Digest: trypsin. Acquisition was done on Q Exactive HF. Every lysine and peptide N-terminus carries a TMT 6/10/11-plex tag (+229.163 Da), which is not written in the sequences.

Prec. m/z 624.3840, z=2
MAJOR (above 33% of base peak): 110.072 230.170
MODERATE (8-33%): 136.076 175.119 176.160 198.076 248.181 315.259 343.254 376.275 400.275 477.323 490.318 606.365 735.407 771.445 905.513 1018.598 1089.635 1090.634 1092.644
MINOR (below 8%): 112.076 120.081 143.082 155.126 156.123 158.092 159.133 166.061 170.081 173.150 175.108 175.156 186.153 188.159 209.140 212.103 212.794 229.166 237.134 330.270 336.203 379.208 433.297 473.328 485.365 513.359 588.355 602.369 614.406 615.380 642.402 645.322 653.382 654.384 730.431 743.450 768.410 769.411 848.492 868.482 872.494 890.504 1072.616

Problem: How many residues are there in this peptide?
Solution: It contains 7 residues.

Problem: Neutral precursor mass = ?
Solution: The expression (m/z − 1.00728) × 2 evaluates to 1246.753 Da.

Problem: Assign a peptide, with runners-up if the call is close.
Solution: LGLEETK (secure, 99%)

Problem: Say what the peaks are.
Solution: 230.170 cleaved tag | 315.259 a1 | 343.254 b1 | 376.275 y1 | 400.275 b2 | 477.323 y2 | 485.365 a3 | 513.359 b3 | 588.355 y3-H2O | 606.365 y3 | 614.406 a4 | 615.380 precursor-H2O++ | 642.402 b4 | 735.407 y4 | 743.450 a5 | 771.445 b5 | 848.492 y5 | 872.494 b6 | 905.513 y6